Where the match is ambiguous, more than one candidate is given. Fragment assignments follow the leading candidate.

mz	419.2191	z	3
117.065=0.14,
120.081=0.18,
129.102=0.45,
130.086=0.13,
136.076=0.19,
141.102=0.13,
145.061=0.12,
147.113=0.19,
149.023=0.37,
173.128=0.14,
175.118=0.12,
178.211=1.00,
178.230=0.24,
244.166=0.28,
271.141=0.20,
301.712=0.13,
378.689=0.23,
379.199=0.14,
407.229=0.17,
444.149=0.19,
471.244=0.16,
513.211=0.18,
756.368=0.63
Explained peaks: 147.113 y1, 244.166 y2, 407.229 y3, 756.368 y6, 378.689 y6 2+, 145.061 b2, 129.102 y1-H2O, 130.086 y1-NH3, 117.065 a2, 513.211 PHDY internal, 136.076 imm(Y)
Rank 1: GSLK[GG]PHDYPK (prob. 99%)
PTMs: a diglycine remnant of ubiquitin on K4; Monoisotopic mass: 1254.6357 Da; Precursor mass error: -0.2 ppm; Intensity explained: 47%; From protein: Phytanoyl-CoA dioxygenase, peroxisomal (PHYH, O14832); Residues: 215-224

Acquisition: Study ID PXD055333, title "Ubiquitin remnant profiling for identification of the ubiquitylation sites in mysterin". The analysed material came from Homo sapiens. The sample: strain: HEK293T; material: cells; genotype: mysterin RZ finger mutant (H4509A) overexpression; extract: K-ε-GG ubiquitin remnant peptide enrichment. Digestion enzyme: trypsin. Instrument used: Orbitrap Fusion Lumos. Fragmentation used: HCD.